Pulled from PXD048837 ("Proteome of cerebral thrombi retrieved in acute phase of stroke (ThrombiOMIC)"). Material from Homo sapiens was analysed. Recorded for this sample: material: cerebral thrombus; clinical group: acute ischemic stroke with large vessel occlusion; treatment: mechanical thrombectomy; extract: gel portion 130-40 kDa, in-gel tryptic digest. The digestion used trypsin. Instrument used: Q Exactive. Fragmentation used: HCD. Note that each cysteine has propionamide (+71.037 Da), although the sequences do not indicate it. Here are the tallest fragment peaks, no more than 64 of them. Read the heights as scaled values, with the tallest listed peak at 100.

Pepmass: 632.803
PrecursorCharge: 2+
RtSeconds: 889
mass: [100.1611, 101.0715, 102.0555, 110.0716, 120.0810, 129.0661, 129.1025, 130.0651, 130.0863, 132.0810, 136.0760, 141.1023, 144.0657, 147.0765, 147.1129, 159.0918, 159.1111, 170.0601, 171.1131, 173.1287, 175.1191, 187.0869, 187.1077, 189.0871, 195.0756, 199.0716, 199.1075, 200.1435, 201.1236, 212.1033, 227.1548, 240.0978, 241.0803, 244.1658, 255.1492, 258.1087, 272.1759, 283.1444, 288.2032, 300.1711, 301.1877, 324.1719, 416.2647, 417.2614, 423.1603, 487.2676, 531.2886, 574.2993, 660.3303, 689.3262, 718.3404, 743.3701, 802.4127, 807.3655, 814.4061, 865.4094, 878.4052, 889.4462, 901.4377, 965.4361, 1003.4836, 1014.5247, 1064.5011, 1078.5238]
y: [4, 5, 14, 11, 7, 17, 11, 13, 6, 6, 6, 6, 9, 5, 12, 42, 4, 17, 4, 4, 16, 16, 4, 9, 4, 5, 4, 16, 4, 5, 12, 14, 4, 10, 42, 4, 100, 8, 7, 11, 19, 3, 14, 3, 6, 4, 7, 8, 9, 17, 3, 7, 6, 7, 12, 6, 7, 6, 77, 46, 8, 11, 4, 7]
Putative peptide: WISAM[Oxidation]EDQLR
ID confidence: very high
Modified residues: oxidation on M5
Molecular formula: C54H85N15O18S
Calculated monoisotopic mass: 1263.5918 Da
Matched intensity: 50%
Bond coverage: 9 of 9
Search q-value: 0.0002
Source protein: Spectrin beta chain, erythrocytic (SPTB, P11277)
Taxon: Homo sapiens
Precursor neutral mass: 1263.591 Da
Order not fixed by the main ion series: none
Assignments: 175.1191 [y(1)]; 288.2032 [y(2)]; 416.2647 [y(3)]; 531.2886 [y(4)]; 660.3303 [y(5)]; 807.3655 [y(6)]; 878.4052 [y(7)]; 965.4361 [y(8)]; 1078.5238 [y(9)]; 300.1711 [b(2)]; 743.3701 [y(6)-CH4SO]; 814.4061 [y(7)-CH4SO]; 901.4377 [y(8)-CH4SO]; 1014.5247 [y(9)-CH4SO]; 272.1759 [a(2)]; 101.0715 [Q immonium]; 102.0555 [E immonium]; 159.0918 [W immonium]